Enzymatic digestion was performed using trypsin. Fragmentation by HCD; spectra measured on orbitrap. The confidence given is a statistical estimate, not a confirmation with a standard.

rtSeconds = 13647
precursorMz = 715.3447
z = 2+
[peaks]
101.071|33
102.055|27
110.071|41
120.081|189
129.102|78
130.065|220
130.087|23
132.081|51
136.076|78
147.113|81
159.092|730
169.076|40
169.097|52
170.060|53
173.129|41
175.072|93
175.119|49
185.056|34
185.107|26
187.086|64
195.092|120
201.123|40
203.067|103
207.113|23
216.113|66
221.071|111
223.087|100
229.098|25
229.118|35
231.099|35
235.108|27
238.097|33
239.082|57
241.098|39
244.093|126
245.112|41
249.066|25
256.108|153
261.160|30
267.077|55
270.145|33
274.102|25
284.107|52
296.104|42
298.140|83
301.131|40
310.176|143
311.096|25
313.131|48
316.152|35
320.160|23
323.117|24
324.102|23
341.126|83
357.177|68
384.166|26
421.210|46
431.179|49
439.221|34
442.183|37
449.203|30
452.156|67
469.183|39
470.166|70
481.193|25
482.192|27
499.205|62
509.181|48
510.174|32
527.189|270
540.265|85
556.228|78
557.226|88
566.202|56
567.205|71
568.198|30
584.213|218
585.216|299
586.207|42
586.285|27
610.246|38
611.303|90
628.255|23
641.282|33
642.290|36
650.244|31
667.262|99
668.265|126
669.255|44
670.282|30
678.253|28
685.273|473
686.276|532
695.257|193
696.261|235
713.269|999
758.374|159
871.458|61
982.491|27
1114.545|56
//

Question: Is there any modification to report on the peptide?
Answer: No.

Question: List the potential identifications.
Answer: DSLDQIFATEYK [0.99]

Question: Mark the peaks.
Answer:
* 120.081 = imm F
* 758.374 = y6
* 310.176 = y2
* 203.067 = b2
* 175.072 = a2
* 611.303 = y5
* 540.265 = y4
* 298.140 = b3-H2O
* 147.113 = y1
* 136.076 = imm Y
* 129.102 = y1-H2O
* 871.458 = y7
* 1114.545 = y9
* 431.179 = b4
* 421.210 = y3-H2O
* 316.152 = b3
* 439.221 = y3
* 185.056 = b2-H2O
* 101.071 = imm Q
* 982.491 = y8-NH3
* 102.055 = imm E
* 130.087 = y1-NH3